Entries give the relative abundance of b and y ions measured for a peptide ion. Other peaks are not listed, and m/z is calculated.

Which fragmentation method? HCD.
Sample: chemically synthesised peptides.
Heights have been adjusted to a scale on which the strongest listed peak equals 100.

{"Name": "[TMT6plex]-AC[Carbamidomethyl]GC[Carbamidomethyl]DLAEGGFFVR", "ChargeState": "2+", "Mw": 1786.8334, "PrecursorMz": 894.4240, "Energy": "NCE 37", "peaks": [[175.119,62,"y(1)"],[274.187,6,"y(2)"],[301.207,40,"b(1)"],[421.256,7,"y(3)"],[461.238,21,"b(2)"],[518.259,9,"b(3)"],[568.324,4,"y(4)"],[625.346,6,"y(5)"],[678.290,9,"b(4)"],[682.367,60,"y(6)"],[793.317,100,"b(5)"],[811.410,10,"y(7)"],[882.447,17,"y(8)"],[906.401,38,"b(6)"],[977.438,30,"b(7)"],[995.531,73,"y(9)"],[1106.481,22,"b(8)"],[1110.558,11,"y(10)"],[1163.502,8,"b(9)"],[1220.524,27,"b(10)"],[1270.589,5,"y(11)"],[1327.610,16,"y(12)"],[1367.592,13,"b(11)"],[1487.641,20,"y(13)"],[1514.661,6,"b(12)"],[1613.729,11,"b(13)"]]}

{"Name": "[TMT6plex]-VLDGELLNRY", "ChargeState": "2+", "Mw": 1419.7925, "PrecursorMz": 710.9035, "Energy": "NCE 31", "peaks": [[329.239,30,"b(1)"],[338.182,3,"y(2)"],[442.323,13,"b(2)"],[452.225,3,"y(3)"],[557.350,73,"b(3)"],[565.309,4,"y(4)"],[614.371,4,"b(4)"],[620.367,29,"b(9)^2"],[678.393,25,"y(5)"],[743.414,47,"b(5)"],[807.436,2,"y(6)"],[856.498,41,"b(6)"],[864.457,100,"y(7)"],[969.582,18,"b(7)"],[979.484,21,"y(8)"],[1083.625,10,"b(8)"],[1092.568,47,"y(9)"]]}

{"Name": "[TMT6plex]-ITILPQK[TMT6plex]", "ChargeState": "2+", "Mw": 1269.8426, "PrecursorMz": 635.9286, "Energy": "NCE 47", "peaks": [[343.254,62,"b(1)"],[376.276,63,"y(1)"],[444.302,100,"b(2)"],[504.334,13,"y(2)"],[557.386,41,"b(3)"],[601.387,74,"y(3)"],[670.470,12,"b(4)"],[714.471,10,"y(4)"],[928.603,2,"y(6)"]]}

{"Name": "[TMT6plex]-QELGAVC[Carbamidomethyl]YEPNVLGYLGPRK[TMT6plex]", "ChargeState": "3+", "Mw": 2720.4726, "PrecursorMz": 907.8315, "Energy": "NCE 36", "peaks": [[315.218,2,"y(3)^2"],[343.729,7,"y(4)^2"],[358.229,37,"b(1)"],[376.276,31,"y(1)"],[400.271,4,"y(5)^2"],[481.803,2,"y(6)^2"],[487.271,66,"b(2)"],[510.314,11,"y(7)^2"],[566.856,11,"y(8)^2"],[600.355,39,"b(3)"],[616.390,8,"y(9)^2"],[629.430,6,"y(3)"],[657.377,39,"b(4)"],[673.411,3,"y(10)^2"],[686.451,21,"y(4)"],[721.938,100,"y(11)^2"],[728.414,85,"b(5)"],[786.459,11,"y(12)^2"],[827.482,80,"b(6)"],[867.991,11,"y(13)^2"],[948.006,24,"y(14)^2"],[962.598,11,"y(6)"],[987.513,51,"b(7)"],[997.540,11,"y(15)^2"],[1019.620,53,"y(7)"],[1033.059,6,"y(16)^2"],[1061.569,24,"y(17)^2"],[1118.111,12,"y(18)^2"],[1132.704,41,"y(8)"],[1150.576,21,"b(8)"],[1173.609,5,"b(19)^2"],[1182.633,21,"y(19)^2"],[1231.772,10,"y(9)"],[1279.619,75,"b(9)"],[1345.815,10,"y(10)"],[1442.868,78,"y(11)"],[1490.715,4,"b(11)"],[1571.911,11,"y(12)"],[1589.783,2,"b(12)"],[1734.974,9,"y(13)"],[1895.005,7,"y(14)"],[1994.073,3,"y(15)"]]}

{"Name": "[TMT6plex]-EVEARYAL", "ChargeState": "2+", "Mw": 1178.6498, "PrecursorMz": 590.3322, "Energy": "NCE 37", "peaks": [[132.102,34,"y(1)"],[203.139,37,"y(2)"],[359.213,19,"b(1)"],[366.202,4,"y(3)"],[407.735,100,"b(5)^2"],[458.281,16,"b(2)"],[489.266,97,"b(6)^2"],[522.303,3,"y(4)"],[524.785,65,"b(7)^2"],[587.324,52,"b(3)"],[593.341,43,"y(5)"],[658.361,11,"b(4)"],[722.383,5,"y(6)"],[814.462,39,"b(5)"],[821.452,19,"y(7)"],[977.525,23,"b(6)"],[1048.562,8,"b(7)"]]}

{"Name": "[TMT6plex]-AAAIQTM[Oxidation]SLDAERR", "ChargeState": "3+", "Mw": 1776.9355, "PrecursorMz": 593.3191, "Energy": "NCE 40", "peaks": [[166.114,36,"y(2)^2"],[175.119,40,"y(1)"],[266.154,47,"y(4)^2"],[301.207,10,"b(1)"],[323.667,4,"y(5)^2"],[331.220,8,"y(2)"],[372.244,19,"b(2)"],[380.209,8,"y(6)^2"],[423.725,7,"y(7)^2"],[443.282,100,"b(3)"],[460.263,2,"y(3)"],[531.300,12,"y(4)"],[556.366,64,"b(4)"],[646.327,5,"y(5)"],[684.424,23,"b(5)"],[759.411,3,"y(6)"],[785.472,7,"b(6)"],[846.443,4,"y(7)"]]}

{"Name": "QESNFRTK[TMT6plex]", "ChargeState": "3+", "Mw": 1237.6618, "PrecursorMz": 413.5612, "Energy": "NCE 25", "peaks": [[258.108,1,"b(2)"],[317.216,16,"y(3)^2"],[376.276,11,"y(1)"],[390.750,42,"y(4)^2"],[432.204,1,"b(7)^2"],[447.772,27,"y(5)^2"],[477.323,9,"y(2)"],[491.288,100,"y(6)^2"],[555.809,19,"y(7)^2"]]}

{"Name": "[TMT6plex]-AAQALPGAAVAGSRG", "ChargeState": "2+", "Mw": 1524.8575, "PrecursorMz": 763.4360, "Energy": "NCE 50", "peaks": [[232.140,7,"y(2)"],[301.207,85,"b(1)"],[319.172,5,"y(3)"],[372.244,74,"b(2)"],[376.194,7,"y(4)"],[447.231,7,"y(5)"],[500.303,100,"b(3)"],[546.299,4,"y(6)"],[571.340,61,"b(4)"],[617.337,2,"y(7)"],[684.424,21,"b(5)"],[688.374,2,"y(8)"],[745.395,2,"y(9)"],[838.498,3,"b(7)"],[842.448,9,"y(10)"],[909.536,1,"b(8)"],[955.532,1,"y(11)"],[1026.569,1,"y(12)"]]}

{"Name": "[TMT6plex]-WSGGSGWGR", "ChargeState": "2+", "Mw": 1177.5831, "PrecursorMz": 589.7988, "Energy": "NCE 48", "peaks": [[175.119,100,"y(1)"],[232.140,22,"y(2)"],[416.250,37,"b(1)"],[418.220,8,"y(3)"],[475.241,9,"y(4)"],[503.282,20,"b(2)"],[560.303,15,"b(3)"],[562.273,6,"y(5)"],[617.324,32,"b(4)"],[619.295,4,"y(6)"],[704.357,32,"b(5)"],[761.378,29,"b(6)"],[763.348,26,"y(8)"]]}

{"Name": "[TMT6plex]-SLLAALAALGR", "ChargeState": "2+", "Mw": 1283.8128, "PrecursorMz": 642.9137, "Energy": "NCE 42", "peaks": [[175.119,49,"y(1)"],[232.140,15,"y(2)"],[317.202,57,"b(1)"],[345.224,8,"y(3)"],[416.262,11,"y(4)"],[430.286,47,"b(2)"],[487.299,14,"y(5)"],[543.370,39,"b(3)"],[600.383,12,"y(6)"],[614.407,51,"b(4)"],[671.420,18,"y(7)"],[685.445,100,"b(5)"],[742.457,34,"y(8)"],[798.529,36,"b(6)"],[855.541,30,"y(9)"],[869.566,30,"b(7)"],[940.603,16,"b(8)"],[968.625,21,"y(10)"]]}